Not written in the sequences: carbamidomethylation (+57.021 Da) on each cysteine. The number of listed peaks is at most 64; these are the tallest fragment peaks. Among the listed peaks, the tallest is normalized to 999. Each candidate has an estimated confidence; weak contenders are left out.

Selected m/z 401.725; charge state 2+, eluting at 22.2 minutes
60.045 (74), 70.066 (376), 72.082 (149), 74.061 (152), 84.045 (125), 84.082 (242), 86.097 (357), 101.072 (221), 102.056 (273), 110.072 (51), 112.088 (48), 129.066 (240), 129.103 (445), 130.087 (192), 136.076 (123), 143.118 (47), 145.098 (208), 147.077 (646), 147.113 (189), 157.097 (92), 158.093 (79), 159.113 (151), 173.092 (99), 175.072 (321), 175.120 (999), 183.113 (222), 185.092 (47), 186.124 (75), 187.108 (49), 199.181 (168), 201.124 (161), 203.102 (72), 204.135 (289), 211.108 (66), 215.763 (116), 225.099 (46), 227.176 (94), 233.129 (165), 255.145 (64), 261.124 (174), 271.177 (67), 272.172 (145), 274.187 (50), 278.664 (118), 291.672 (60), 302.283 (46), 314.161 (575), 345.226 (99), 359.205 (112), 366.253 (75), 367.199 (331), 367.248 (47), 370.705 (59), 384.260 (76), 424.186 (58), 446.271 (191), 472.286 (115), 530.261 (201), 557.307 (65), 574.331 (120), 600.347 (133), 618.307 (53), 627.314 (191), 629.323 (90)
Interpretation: TTQLSPR - 0.90; else EVQTAVR - 0.10
More than one sequence is compatible with the scan.
PTMs: none; Intensity explained: 29%; Bond coverage: 5 of 6; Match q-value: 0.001; Order not shown by the fragments: none
Interpreted peaks for the leading candidate: 60.045 -> immonium S, 70.066 -> immonium P, 74.061 -> a1+, 84.045 -> immonium Q-NH3, 86.097 -> immonium L/I, 101.072 -> immonium Q, 112.088 -> immonium R-NH3, 158.093 -> y1-NH3+, 175.120 -> y1+, 185.092 -> b2-H2O+, 203.102 -> b2+, 255.145 -> y2-NH3+, 272.172 -> y2+, 291.672 -> y5-H2O++, 359.205 -> y3+, 472.286 -> y4+, 600.347 -> y5+

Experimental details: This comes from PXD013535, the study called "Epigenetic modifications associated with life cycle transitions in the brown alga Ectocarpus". The specimen is from Ectocarpus siliculosus. Sample details: strain: Ec32; material: histones from isolated nuclei; extract: acid-extracted histones, SDS-PAGE gel band, protease digest. Enzymatic digestion was performed using trypsin. MS/MS on Q Exactive HF-X, fragmentation by HCD.